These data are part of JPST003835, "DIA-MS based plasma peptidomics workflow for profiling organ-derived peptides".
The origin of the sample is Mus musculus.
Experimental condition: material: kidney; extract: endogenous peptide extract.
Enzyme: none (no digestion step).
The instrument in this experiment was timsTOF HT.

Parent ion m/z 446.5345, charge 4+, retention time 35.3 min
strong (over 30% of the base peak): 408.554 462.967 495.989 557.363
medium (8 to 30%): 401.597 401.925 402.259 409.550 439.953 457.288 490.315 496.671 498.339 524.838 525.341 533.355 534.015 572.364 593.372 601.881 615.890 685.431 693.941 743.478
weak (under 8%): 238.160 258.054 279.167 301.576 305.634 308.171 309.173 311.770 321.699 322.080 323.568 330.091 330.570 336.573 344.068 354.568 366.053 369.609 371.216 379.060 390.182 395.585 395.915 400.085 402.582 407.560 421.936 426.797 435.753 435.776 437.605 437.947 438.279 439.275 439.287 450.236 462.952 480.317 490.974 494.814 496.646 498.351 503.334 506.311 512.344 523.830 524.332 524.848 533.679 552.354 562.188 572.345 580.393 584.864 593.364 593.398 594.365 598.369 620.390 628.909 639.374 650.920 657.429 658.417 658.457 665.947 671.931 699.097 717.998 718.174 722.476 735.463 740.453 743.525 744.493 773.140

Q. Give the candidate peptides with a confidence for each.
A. [Acetyl]-AALVALHGVVRRPLLR (prob. 0.99)

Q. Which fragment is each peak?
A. 495.989 y13^3; 462.967 y12^3; 557.363 y15^3; 533.355 y9^2; 601.881 y10^2; 685.431 y12-NH3^2; 524.838 y9-NH3^2; 693.941 y12^2; 401.597 y10^3; 498.339 y4; 593.372 y10-NH3^2; 743.478 y13^2; 533.679 y14^3; 439.287 y11^3; 658.417 y11^2; 308.171 int LHG

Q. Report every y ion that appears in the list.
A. y4, y9, y10, y11, y12, y13, y14 and y15.

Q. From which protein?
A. Acetyl-CoA acetyltransferase, mitochondrial (Acat1, Q8QZT1), residues 2 to 17.

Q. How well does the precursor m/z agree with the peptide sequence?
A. The expected m/z is 446.5349, making the error -0.9 ppm.

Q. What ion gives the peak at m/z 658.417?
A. For m/z 658.417, the assignment is y11^2: the last 11 residues (LHGVVRRPLLR), charge 2+.